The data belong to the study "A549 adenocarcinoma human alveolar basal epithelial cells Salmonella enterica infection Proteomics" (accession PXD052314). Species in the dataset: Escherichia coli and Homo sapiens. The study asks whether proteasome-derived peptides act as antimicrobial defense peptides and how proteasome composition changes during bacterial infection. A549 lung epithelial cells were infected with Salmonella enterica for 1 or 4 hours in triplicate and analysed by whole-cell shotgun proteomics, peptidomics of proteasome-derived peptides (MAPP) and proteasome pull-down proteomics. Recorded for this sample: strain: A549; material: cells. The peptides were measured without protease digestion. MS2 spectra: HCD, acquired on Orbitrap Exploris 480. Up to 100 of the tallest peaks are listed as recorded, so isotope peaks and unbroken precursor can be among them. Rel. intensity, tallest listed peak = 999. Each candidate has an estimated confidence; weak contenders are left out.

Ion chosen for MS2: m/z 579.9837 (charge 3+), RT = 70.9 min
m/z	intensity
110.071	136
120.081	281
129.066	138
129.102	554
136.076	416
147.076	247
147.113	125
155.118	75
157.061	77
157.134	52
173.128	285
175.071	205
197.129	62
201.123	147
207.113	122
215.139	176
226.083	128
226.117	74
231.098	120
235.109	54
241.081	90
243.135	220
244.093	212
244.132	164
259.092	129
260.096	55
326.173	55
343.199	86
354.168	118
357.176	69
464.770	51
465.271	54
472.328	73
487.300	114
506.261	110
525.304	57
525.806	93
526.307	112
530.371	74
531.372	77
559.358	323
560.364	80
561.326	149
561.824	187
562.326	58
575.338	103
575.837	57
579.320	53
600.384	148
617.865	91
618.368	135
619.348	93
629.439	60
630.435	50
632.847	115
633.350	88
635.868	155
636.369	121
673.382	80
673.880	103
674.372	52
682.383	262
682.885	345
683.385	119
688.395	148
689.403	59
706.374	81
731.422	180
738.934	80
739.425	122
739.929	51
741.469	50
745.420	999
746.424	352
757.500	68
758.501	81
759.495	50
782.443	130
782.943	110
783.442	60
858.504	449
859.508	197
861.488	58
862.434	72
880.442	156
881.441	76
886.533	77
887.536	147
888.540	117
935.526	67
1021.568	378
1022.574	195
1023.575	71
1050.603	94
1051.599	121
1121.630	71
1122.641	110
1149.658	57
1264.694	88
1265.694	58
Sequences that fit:
1. SSSIVDKYIGESARLI: 99%
PTMs: none; Molecular formula: C76H128N20O26; Calculated monoisotopic mass: 1736.9309 Da; Precursor mass error: -0.9 ppm; Share of listed intensity explained: 50%; Bond coverage: 11 of 15; Taxon: Homo sapiens; Measured neutral mass: 1736.929 Da
Identified fragments: 472.328 y_4, 559.358 y_5, 688.395 y_6, 745.420 y_7, 858.504 y_8, 1021.568 y_9, 1149.658 y_10, 575.338 y_10²⁺, 1264.694 y_11, 632.847 y_11²⁺, 682.383 y_12²⁺, 738.934 y_13²⁺, 782.443 y_14²⁺, 175.071 b_2, 880.442 b_8, 673.382 y_12-H2O²⁺, 673.880 y_12-NH3²⁺, 157.061 b_2-H2O, 244.093 b_3-H2O, 357.176 b_4-H2O, 862.434 b_8-H2O, 147.076 a_2, 343.199 internal VDK, 506.261 internal VDKY, 136.076 Y immonium, 560.364 y_5 M+1, 575.837 y_10²⁺ M+1, 633.350 y_11²⁺ M+1, 682.885 y_12²⁺ M+1, 683.385 y_12²⁺ M+2, 689.403 y_6 M+1, 746.424 y_7 M+1, 782.943 y_14²⁺ M+1, 783.442 y_14²⁺ M+2, 859.508 y_8 M+1, 881.441 b_8 M+1, 1022.574 y_9 M+1, 1023.575 y_9 M+2, 1265.694 y_11 M+1